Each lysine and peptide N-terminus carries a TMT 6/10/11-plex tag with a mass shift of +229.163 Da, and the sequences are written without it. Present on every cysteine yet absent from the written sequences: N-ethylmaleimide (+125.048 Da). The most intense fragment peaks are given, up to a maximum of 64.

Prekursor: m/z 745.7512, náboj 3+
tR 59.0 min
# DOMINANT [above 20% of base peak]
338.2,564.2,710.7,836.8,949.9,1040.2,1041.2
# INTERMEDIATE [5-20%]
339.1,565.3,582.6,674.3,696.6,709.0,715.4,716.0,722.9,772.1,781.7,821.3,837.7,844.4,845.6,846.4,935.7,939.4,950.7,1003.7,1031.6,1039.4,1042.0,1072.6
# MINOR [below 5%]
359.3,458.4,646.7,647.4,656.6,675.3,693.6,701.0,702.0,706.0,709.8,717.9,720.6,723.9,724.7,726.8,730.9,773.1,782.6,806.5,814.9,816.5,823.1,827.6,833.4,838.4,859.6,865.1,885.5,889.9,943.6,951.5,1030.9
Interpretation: EVSEAVVEKLEPEYR 99%
Modified residues: only the fixed ones
Elemental formula: C94[13C]8H165N21[15N]2O32
Monoisotopic mass: 2234.2200 Da
Share of listed intensity explained: 52%
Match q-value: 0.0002
Organism: Mus musculus
Measured neutral mass: 2234.232 Da
Order not shown by the fragments: S3-E4, A5-V6, P12-E13, Y14-R15
Annotated peaks: 338.2 (y2), 359.3 (b1), 458.4 (b2), 564.2 (y4), 565.3 (y4 13C), 582.6 (y7++), 674.3 (b4), 696.6 (y9++), 715.4 (b9++), 772.1 (b10++), 781.7 (y11++), 806.5 (y6), 836.8 (b11++), 844.4 (b6), 939.4 (y14++), 943.6 (b7), 949.9 (b13++), 1072.6 (b8)

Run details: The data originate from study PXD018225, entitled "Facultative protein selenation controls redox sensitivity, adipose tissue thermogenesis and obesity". The sample was sourced from Mus musculus. For digestion, trypsin was used. Fragmentation by CID; spectra measured on LTQ Orbitrap Velos. Low-resolution MS/MS; allow 0.5 m/z on fragment masses.